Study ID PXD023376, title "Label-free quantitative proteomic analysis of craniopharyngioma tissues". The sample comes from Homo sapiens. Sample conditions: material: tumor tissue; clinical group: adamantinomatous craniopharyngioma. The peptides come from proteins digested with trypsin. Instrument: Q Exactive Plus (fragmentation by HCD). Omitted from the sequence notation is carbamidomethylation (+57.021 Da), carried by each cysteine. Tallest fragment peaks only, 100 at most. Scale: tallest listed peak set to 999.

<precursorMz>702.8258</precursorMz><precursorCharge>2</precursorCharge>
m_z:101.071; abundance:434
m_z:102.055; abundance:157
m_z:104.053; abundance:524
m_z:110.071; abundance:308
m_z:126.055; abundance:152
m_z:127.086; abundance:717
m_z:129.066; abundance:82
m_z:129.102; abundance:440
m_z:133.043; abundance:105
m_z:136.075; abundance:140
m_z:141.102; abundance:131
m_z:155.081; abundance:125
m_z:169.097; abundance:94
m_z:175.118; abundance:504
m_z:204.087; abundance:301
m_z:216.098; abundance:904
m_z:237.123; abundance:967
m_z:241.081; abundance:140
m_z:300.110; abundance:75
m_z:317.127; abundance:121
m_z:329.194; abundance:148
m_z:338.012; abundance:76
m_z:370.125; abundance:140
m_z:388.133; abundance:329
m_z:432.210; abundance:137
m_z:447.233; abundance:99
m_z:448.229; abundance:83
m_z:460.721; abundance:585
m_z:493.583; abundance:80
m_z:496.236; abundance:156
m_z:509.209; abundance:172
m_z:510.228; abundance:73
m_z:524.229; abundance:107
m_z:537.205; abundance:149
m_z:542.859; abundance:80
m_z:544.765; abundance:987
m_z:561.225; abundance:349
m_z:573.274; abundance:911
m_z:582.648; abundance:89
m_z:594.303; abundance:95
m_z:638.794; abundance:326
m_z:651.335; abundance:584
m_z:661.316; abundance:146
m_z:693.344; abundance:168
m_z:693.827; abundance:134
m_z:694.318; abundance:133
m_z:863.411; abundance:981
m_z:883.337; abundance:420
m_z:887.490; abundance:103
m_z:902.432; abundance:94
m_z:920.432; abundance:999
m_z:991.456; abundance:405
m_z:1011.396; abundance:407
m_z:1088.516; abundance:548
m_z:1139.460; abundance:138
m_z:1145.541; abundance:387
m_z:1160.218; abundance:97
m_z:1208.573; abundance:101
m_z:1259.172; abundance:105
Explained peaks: 175.118 y1; 329.194 y3; 594.303 y5; 651.335 y6; 863.411 y8; 432.210 y8++; 920.432 y9; 460.721 y9++; 991.456 y10; 496.236 y10++; 1088.516 y11; 544.765 y11++; 1145.541 y12; 573.274 y12++; 638.794 y13++; 129.066 b2; 317.127 b4; 524.229 b7-H2O; 101.071 a2; 694.318 prec-NH3++; 127.086 internal GP-CO; 141.102 internal PA-CO; 155.081 internal GP; 169.097 internal PA; 104.053 M immonium; 110.071 H immonium
Rank 1: GAMGPAGPDGHQGPR
Certainty: almost certain, 99%
Alternative assignments: nothing close
Modifications: none | Formula: C57H89N21O19S | Monoisotopic mass: 1403.6364 Da | Precursor mass error: +0.4 ppm | Share of listed intensity explained: 60% | Bond coverage: 10 of 14 | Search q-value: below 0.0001 | From protein: Collagen alpha-1(XVII) chain (COL17A1, Q9UMD9) | Protein's organism: Homo sapiens